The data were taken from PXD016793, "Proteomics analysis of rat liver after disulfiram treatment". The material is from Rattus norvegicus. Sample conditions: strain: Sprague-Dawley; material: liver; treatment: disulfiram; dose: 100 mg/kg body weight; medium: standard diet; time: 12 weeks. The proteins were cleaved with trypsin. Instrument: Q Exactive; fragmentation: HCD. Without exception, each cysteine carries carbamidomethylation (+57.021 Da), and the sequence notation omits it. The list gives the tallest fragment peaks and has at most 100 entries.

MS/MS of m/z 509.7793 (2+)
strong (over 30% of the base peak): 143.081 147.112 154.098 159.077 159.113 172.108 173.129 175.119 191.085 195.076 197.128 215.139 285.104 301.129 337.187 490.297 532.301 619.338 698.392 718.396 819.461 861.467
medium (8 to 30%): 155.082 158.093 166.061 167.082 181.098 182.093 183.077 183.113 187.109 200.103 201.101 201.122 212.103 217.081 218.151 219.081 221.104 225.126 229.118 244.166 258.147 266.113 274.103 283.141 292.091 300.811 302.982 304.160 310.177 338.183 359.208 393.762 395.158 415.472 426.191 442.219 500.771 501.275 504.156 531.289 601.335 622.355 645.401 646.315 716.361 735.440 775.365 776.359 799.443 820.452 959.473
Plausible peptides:
1. QATVETTLR [0.98]
Mods: none; Formula: C42H75N13O16; Precursor error: -1.4 ppm; Intensity explained: 30%; Cleavages seen: 5 of 8; Residues whose order the peaks leave open: Q1-A2, T6-L8
Explained peaks: 175.12: y1 +R, 490.30: y4 +TTL, 619.34: y5 +E, 310.18: y5++, 718.40: y6 +V, 819.46: y7 +T, 200.10: b2 +QA, 158.09: y1-NH3, 601.34: y5-H2O, 182.09: b2-H2O, 183.08: b2-NH3, 283.14: b3-H2O, 172.11: a2, 500.77: parent-H2O++, 501.28: parent-NH3++